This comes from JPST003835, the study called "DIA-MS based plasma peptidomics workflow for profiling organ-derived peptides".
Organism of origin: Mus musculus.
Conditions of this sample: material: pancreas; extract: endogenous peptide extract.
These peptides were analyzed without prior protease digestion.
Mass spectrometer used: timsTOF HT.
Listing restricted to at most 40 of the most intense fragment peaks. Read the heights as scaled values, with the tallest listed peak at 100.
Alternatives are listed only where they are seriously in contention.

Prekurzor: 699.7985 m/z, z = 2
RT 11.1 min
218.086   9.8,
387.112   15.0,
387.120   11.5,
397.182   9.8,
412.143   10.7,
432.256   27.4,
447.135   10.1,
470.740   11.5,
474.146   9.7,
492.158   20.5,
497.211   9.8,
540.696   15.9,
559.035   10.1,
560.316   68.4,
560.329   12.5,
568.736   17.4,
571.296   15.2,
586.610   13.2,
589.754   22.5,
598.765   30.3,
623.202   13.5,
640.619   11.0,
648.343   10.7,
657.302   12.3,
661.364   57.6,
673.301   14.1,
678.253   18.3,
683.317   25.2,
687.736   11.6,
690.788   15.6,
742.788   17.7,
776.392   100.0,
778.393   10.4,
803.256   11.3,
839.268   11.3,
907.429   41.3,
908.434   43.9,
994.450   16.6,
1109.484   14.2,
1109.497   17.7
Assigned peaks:
* 432.26 = y4
* 560.32 = y6
* 661.36 = y7
* 776.39 = y8
* 907.43 = y9
* 1109.48 = y11
* 598.77 = y12^2
* 492.16 = b5
* 623.20 = b6
* 839.27 = b8
* 589.75 = y12-H2O^2
* 387.11 = b4-H2O
* 474.15 = b5-H2O
* 690.79 = prec-H2O^2
* 908.43 = y9 13C
ID: DSSDSMDTGAGSIR
Est. probability: 99%
Other possibilities: -
Mods: none
Formula: C52H87N17O26S
Theoretical neutral mass: 1397.5729 Da
Bonds covered: 7 of 13
Protein's organism: Mus musculus
Order not shown by the fragments: D1-S2, D4-S5, G9-A10, G11-R14